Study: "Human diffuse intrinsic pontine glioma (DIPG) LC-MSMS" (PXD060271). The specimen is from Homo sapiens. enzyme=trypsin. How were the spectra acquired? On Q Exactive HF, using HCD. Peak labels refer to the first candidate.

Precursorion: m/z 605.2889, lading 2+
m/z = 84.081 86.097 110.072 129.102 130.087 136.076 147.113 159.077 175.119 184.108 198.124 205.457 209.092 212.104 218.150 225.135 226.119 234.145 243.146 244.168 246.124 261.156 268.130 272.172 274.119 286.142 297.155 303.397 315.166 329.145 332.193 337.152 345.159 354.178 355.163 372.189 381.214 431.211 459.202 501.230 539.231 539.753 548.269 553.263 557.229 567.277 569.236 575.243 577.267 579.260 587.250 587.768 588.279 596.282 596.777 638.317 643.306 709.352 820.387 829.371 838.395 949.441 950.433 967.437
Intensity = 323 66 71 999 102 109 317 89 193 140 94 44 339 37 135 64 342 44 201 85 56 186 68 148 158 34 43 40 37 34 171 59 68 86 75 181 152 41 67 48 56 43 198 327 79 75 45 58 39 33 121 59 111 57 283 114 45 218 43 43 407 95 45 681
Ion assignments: 129.10 y1-H2O | 967.44 y8 | 838.40 y7 | 226.12 b2-NH3 | 84.08 imm K-NH3 | 147.11 y1 | 596.78 precursor-NH3++ | 709.35 y6 | 243.15 b2 | 548.27 y9++ | 372.19 b3 | 381.21 y3 | 218.15 y2 | 638.32 y5 | 136.08 imm Y | 130.09 y1-NH3 | 354.18 b3-H2O | 567.28 y4 | 355.16 b3-NH3 | 225.14 b2-H2O | 596.28 precursor-H2O++ | 501.23 b4 | 643.31 b6 | 829.37 b7 | 820.39 y7-H2O | 539.75 y9-NH3++ | 329.15 int(AAE[Carbamidomethyl])
Call: NKEEAAE[Carbamidomethyl]YAK (90%)
Mods: carbamidomethylation on E7 | Theoretical neutral mass: 1208.5673 Da | Error: -3.4 ppm | Explained intensity: 61% | Source protein: Small ribosomal subunit protein eS6 (RPS6, P62753) | Position in protein: 202-211 | Protein's organism: Homo sapiens | Measured neutral mass: 1208.563 Da | Residues whose order the peaks leave open: none